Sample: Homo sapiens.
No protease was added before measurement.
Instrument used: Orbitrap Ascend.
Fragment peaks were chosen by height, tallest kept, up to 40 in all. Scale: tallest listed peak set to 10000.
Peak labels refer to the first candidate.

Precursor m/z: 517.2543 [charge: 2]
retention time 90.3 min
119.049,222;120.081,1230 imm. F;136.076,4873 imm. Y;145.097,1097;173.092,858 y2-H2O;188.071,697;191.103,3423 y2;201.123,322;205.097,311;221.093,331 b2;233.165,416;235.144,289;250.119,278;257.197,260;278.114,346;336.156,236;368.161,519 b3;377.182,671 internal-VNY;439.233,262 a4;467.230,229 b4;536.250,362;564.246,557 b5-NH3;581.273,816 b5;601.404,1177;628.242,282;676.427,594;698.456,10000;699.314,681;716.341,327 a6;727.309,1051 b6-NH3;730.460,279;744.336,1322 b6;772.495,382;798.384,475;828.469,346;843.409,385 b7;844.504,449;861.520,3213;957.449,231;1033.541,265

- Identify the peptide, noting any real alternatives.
  YGFVNYVTA - near certain

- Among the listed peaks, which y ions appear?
  y2.